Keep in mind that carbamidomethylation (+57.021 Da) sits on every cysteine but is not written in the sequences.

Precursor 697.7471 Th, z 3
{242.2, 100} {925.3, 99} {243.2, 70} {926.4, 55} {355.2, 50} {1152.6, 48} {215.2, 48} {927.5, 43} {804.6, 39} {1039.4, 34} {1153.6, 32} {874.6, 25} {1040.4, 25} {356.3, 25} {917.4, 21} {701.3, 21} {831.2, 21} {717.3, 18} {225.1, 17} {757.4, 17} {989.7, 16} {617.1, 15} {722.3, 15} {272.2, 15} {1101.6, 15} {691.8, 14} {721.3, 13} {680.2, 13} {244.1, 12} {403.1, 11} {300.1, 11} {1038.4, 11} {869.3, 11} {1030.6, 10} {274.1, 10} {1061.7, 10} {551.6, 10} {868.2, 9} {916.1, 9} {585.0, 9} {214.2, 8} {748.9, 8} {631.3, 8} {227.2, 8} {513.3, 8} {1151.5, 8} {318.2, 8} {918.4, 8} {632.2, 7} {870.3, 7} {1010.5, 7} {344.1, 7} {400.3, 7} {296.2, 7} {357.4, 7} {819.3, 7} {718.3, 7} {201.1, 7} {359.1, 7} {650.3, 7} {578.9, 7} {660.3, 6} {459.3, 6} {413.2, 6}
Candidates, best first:
#1 LETSFITK[Butyryl]ALLSGFLKPR, probability 90%
Matched intensity: 42%
Order taken from the database: P17-R18
Identified fragments:
272.2,y2
400.3,y3
513.3,y4
660.3,y5
717.3,y6
359.1,y6²⁺
804.6,y7
917.4,y8
459.3,y8²⁺
1030.6,y9
1101.6,y10
551.6,y10²⁺
650.3,y11²⁺
701.3,y12²⁺
757.4,y13²⁺
831.2,y14²⁺
874.6,y15²⁺
925.3,y16²⁺
617.1,y16³⁺
989.7,y17²⁺
344.1,b3
1061.7,b9
916.1,y16-H2O²⁺
225.1,b2-H2O
413.2,b4-H2O
578.9,b10-H2O²⁺
215.2,a2
403.1,y7²⁺ or a4
718.3,y6 13C
918.4,y8 13C

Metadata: This sample is of Bacillus subtilis subsp. subtilis NCIB 3610 = ATCC 6051 = DSM 10 origin. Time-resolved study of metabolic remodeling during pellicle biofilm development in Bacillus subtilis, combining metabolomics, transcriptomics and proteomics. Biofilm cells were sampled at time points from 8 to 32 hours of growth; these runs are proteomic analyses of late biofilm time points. The sample: strain: NCIB 3610; material: pellicle biofilm cells; time: 28 h. Proteins were digested with trypsin. How were the ions fragmented? By HCD. Fragment m/z values are accurate only to about 0.5.